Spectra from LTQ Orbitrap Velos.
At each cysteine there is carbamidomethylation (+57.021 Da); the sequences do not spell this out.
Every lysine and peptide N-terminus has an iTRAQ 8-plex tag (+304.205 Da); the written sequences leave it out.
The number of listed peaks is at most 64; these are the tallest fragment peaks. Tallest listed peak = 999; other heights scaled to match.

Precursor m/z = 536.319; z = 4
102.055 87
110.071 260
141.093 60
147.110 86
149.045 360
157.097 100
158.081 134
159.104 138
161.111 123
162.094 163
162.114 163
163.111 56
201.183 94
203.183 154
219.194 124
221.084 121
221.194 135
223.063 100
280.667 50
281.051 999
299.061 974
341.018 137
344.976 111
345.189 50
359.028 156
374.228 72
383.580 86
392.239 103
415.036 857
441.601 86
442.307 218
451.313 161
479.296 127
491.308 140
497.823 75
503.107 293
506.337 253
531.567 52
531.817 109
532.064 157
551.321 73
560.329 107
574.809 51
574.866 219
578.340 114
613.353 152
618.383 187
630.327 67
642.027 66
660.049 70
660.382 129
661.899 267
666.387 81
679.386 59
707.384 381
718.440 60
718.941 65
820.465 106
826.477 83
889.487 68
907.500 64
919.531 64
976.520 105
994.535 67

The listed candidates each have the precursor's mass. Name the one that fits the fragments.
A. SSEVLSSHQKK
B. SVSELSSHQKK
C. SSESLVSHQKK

B, i.e. SVSELSSHQKK.

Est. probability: 99%
Peak annotations: [(451.31, "y(1)"), (442.31, "y(2)^2"), (506.34, "y(3)^2"), (574.87, "y(4)^2"), (383.58, "y(4)^3"), (618.38, "y(5)^2"), (661.90, "y(6)^2"), (441.60, "y(6)^3"), (718.44, "y(7)^2"), (479.30, "y(7)^3"), (826.48, "y(9)^2"), (551.32, "y(9)^3"), (392.24, "b(1)"), (491.31, "b(2)"), (578.34, "b(3)"), (707.38, "b(4)"), (820.47, "b(5)"), (907.50, "b(6)"), (994.54, "b(7)"), (630.33, "b(9)^2"), (497.82, "y(3)-NH3^2"), (560.33, "b(3)-H2O"), (889.49, "b(6)-H2O"), (976.52, "b(7)-H2O"), (679.39, "a(4)"), (531.82, "prec-H2O^4"), (532.06, "prec-NH3^4"), (102.06, "immonium E"), (110.07, "immonium H"), (718.94, "y(7)^2 iso1")]